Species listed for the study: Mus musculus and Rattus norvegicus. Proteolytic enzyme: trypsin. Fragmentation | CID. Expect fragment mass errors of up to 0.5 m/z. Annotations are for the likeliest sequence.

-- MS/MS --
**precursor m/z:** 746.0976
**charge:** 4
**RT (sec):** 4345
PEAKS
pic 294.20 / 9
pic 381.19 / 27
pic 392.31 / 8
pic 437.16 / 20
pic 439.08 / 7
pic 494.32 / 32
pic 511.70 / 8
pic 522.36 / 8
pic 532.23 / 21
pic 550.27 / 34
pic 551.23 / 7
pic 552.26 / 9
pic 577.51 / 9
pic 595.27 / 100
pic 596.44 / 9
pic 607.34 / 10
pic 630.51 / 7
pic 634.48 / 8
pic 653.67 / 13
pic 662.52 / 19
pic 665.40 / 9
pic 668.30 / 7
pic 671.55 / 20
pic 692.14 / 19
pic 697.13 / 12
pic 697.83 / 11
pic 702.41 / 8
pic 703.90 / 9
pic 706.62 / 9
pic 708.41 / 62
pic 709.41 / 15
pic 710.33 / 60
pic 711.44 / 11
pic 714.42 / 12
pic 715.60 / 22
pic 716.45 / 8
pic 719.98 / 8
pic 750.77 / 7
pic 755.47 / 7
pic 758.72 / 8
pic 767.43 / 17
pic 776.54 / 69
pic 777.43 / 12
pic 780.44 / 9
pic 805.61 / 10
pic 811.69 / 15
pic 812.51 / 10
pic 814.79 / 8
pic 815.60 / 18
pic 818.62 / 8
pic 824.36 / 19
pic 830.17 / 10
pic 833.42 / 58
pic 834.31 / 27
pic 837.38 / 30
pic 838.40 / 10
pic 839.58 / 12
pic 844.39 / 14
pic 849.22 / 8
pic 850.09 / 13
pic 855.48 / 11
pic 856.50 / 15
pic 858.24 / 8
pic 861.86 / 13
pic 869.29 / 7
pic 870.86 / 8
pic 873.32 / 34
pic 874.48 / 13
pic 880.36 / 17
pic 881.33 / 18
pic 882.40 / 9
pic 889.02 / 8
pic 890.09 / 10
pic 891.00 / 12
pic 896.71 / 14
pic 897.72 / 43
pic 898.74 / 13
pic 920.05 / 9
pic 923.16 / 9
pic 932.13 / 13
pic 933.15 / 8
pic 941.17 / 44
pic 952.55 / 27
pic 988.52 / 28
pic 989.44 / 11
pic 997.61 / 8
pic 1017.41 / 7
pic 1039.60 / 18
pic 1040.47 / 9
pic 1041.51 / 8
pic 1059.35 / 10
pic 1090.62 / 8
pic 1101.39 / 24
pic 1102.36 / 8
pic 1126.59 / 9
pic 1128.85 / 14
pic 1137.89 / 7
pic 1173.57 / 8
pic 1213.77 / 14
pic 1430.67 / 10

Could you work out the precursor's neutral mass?
2980.361 Da, the result of (m/z minus 1.00728) times 4.

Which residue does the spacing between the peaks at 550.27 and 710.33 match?
The peaks are 160.06 apart, matching cysteine (C) with carbamidomethylation with residue mass 160.03.

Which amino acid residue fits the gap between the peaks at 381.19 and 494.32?
That is a gap of 113.13, so it matches leucine or isoleucine (L/I) (residue mass 113.08).

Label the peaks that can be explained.
y2: 294.20
y3: 381.19
b4: 437.16
y4: 494.32
b5-H2O: 532.23
b5: 550.27
b5+i: 551.23
y5: 595.27
y5+i: 596.44
y11²⁺: 607.34
y12²⁺: 671.55
y6: 708.41
y6+i: 709.41
b6: 710.33
b6+i: 711.44
b13-H2O²⁺: 755.47
y14²⁺: 776.54
y15²⁺: 833.42
y7: 837.38
y7+i: 838.40
b7: 873.32
b7+i: 874.48
y16²⁺: 897.72
y17²⁺: 941.17
y8: 952.55
b8 or y18-H2O²⁺: 988.52
y18²⁺: 997.61
y9: 1039.60
y9+i: 1040.47
b9: 1101.39
b9+i: 1102.36
y10: 1126.59
b12: 1430.67

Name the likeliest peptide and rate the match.
  GSEYLC(cam)YDLSQNPIQSSSDEITLSFK [almost certain]

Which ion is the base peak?
The peak at m/z 595.27 belongs to y5, i.e. the last 5 residues (TLSFK), charge 1+.

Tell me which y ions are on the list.
y2, y3, y4, y5, y6, y7, y8, y9, y10, y11, y12, y14, y15, y16, y17 and y18.

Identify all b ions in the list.
b4, b5, b6, b7, b9 and b12.

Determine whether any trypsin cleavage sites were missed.
Missed cleavages: none.